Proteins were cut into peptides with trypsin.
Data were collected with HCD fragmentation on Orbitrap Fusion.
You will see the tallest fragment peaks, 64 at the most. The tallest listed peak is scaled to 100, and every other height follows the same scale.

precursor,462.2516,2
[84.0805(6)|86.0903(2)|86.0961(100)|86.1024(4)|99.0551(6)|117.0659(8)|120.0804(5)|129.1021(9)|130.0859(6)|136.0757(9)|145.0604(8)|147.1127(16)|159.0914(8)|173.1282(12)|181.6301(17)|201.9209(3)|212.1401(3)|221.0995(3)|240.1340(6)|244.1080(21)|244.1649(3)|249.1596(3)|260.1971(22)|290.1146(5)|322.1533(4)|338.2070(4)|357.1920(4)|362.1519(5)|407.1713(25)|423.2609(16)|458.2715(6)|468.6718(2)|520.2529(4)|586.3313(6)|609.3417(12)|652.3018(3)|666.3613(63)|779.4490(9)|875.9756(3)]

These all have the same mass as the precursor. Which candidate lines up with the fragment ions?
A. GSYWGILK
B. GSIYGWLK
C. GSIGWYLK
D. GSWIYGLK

GSIGWYLK, option C. Matched b and y fragment ions: 4 for A, 5 for B, 7 for C and 4 for D.

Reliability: 99%
Matched peaks:
84.08,Imm-K-NH3
86.10,Imm-L/I
117.07,a2
129.10,y1-H2O
130.09,y1-NH3
136.08,Imm-Y
145.06,b2
147.11,y1
159.09,Imm-W
240.13,b3-H2O
244.11,int(GW)
260.20,y2
357.19,int(IGW)
407.17,int(GWY)
423.26,y3
520.25,int(IGWY)
609.34,y4
666.36,y5
779.45,y6